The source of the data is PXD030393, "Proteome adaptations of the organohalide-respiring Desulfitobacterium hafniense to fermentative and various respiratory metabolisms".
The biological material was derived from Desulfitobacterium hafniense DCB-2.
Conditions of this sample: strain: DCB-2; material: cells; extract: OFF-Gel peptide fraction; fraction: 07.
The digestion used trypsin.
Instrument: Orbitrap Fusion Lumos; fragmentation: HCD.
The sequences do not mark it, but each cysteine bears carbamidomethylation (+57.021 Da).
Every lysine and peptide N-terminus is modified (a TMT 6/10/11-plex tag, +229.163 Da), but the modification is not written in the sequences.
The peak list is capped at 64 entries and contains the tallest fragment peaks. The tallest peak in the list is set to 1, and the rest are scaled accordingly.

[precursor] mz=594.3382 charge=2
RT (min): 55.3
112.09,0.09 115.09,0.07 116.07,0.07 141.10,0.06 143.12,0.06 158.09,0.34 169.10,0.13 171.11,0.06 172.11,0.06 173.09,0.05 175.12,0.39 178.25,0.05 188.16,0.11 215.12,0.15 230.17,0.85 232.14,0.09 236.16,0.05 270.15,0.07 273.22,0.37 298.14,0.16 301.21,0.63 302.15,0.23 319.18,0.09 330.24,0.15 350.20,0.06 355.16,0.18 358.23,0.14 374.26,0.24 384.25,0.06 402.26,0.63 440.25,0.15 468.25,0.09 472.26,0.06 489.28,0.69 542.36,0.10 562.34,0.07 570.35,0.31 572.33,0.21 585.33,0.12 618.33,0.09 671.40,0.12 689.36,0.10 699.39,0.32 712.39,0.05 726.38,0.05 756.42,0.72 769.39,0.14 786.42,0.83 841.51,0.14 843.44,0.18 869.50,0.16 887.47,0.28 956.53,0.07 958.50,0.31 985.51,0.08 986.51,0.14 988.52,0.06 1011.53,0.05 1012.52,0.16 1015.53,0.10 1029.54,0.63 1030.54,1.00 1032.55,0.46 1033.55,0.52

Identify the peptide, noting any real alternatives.
1. ATPAEGLSGR (prob. 99%)

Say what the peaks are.
112.09: imm. R-NH3
141.10: internal PA-CO
143.12: internal GL-CO
158.09: y1-NH3
169.10: internal PA
171.11: internal GL
175.12: y1
215.12: y2-NH3
230.17: tag ion
232.14: y2
270.15: internal TPA
273.22: a1
298.14: internal PAE
301.21: b1
302.15: y3-NH3
319.18: y3
355.16: internal PAEG
374.26: a2
384.25: b2-H2O
402.26: b2
468.25: internal PAEGL
472.26: y5-NH3
489.28: y5
542.36: a4
570.35: b4
585.33: p-H2O 2+
618.33: y6
671.40: a5
689.36: y7
699.39: b5
756.42: b6
769.39: y8-NH3
786.42: y8
841.51: a7
869.50: b7
887.47: y9
956.53: b8

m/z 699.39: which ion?
m/z 699.39, ion b5, the first 5 residues (ATPAE), charge 1+.